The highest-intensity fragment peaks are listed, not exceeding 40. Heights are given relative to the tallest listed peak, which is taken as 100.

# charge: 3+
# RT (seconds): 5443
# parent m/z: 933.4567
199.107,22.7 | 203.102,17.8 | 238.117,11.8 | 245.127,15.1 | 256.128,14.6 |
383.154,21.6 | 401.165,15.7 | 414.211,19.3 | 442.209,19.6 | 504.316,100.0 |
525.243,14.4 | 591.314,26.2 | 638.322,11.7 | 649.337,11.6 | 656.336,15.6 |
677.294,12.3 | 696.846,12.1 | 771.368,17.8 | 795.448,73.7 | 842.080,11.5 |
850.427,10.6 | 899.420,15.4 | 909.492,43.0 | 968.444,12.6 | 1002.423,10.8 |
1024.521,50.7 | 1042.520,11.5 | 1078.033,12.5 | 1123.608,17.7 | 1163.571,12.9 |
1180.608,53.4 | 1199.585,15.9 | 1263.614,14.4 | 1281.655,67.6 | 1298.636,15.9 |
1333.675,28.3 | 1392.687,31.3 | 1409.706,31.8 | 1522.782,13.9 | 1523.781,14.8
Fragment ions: y4 504.316; y7 +PGH 795.448; y8 +N 909.492; y9 +D 1024.521; y11 +GV 1180.608; y12 +T 1281.655; y13 +Q 1409.706; y14 +I 1522.782; y19²⁺ 1078.033; y21²⁺ +GW 1199.585; y23²⁺ +PT 1298.636; b2 +TT 203.102; y11-NH3 1163.571; y13-NH3 1392.687; y13-NH3²⁺ 696.846; int(TP) 199.107; int(PTG-H2O) 238.117; int(PF) 245.127; int(PTG) 256.128; int(PTGW) 442.209; int(PTGWTL) 656.336; y14+i 1523.781
Proposed sequence: TTPTGWTLDQ[Deamidated]C[Propionamide]IQTGVDNPGHPFIK (prob. 65%) / TTPTGWTLDQC[Propionamide]IQ[Deamidated]TGVDNPGHPFIK (prob. 10%) / TTPTGWTLDQC[Propionamide]IQTGVDNPGHPFIK selected as M+1 (prob. 10%)
From protein: Creatine kinase U-type, mitochondrial (CKMT1A, P12532); Protein positions: 79-103

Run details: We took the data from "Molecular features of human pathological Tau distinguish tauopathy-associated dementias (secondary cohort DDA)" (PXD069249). Derived from Homo sapiens. Protein digestion was performed with trypsin. Mass spectrometer Q Exactive HF, fragmentation HCD.